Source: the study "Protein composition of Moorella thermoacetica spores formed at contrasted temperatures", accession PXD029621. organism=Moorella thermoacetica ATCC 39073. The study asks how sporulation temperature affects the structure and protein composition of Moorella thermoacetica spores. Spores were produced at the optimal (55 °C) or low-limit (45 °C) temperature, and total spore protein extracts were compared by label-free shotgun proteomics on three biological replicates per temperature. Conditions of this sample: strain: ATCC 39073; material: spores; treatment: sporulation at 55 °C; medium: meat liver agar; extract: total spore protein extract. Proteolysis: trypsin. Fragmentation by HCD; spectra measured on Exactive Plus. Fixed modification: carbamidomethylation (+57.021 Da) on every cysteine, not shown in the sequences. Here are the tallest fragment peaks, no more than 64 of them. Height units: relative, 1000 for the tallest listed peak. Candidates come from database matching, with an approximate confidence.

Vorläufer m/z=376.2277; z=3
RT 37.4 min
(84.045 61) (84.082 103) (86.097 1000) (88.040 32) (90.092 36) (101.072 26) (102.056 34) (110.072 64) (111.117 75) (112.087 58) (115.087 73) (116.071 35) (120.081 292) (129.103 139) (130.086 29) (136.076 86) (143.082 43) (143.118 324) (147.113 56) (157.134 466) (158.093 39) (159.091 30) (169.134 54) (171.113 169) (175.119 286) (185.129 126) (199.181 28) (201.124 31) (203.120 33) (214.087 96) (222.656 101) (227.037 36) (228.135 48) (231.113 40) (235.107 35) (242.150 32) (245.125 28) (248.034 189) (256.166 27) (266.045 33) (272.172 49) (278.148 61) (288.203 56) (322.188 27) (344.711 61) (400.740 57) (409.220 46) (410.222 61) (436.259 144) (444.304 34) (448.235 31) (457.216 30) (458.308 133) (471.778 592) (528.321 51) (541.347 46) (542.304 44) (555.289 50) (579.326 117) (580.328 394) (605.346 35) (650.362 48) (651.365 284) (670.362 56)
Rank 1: ALAALQDRLR
Match confidence: near certain, 99%
Modifications: none; Molecular formula: C48H87N17O14; Theoretical neutral mass: 1125.6618 Da; Error: -0.5 ppm; Bond coverage: 7 of 9; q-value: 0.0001; Precursor neutral mass: 1125.661 Da; Order not shown by the fragments: L5-D7
Matched peaks: 175.12 -> y1, 288.20 -> y2, 444.30 -> y3, 222.66 -> y3++, 400.74 -> y6++, 436.26 -> y7++, 471.78 -> y8++, 528.32 -> y9++, 185.13 -> b2, 256.17 -> b3, 158.09 -> y1-NH3, 542.30 -> y4-NH3, 670.36 -> y5-NH3, 157.13 -> a2, 115.09 -> int AA-CO, 143.08 -> int AA, 242.15 -> int LQ, 84.05 -> Q-NH3 immonium, 86.10 -> L/I immonium, 88.04 -> D immonium, 101.07 -> Q immonium, 112.09 -> R-NH3 immonium
Probably co-isolated: VAGLFSR (2+), giving 171.11 -> b2, 228.14 -> b3, 409.22 -> y3, 579.33 -> y5, 650.36 -> y6